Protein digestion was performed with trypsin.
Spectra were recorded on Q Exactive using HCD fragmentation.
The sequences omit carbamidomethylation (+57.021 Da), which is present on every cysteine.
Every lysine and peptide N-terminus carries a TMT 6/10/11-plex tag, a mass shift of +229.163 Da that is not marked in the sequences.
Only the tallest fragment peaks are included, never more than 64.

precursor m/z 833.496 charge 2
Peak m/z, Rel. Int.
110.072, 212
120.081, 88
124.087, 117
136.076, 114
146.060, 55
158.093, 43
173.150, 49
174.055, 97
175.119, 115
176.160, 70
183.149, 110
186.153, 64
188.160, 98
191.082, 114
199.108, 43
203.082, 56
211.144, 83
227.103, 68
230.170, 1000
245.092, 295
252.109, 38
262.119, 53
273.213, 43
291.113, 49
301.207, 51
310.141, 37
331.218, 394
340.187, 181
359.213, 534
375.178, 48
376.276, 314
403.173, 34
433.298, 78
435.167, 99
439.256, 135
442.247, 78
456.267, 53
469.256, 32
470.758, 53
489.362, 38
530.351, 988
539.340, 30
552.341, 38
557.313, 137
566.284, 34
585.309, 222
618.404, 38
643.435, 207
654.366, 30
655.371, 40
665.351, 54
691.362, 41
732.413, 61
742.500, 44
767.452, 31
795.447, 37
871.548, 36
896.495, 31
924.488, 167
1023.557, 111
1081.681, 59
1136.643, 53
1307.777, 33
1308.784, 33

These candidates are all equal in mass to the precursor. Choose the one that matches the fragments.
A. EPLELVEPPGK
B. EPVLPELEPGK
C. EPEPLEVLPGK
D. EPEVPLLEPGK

C.

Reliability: 0.99
Ions assigned: {"230.170": "intact tag", "530.351": "y3", "359.213": "b1", "331.218": "a1", "376.276": "y1", "585.309": "b3", "643.435": "y4", "340.187": "int EPL", "924.488": "b6", "557.313": "a3", "439.256": "int PLEV", "1023.557": "b7", "183.149": "int PL-CO", "211.144": "int PL", "433.298": "y2", "227.103": "int PE", "1081.681": "y8", "665.351": "int PEPLEV", "456.267": "b2", "1136.643": "b8", "742.500": "y5", "199.108": "int PE-CO", "552.341": "int PLEVL", "795.447": "b5", "871.548": "y6", "566.284": "int PEPLE", "1308.784": "y10 M+1", "1307.777": "y10", "767.452": "a5", "896.495": "a6"}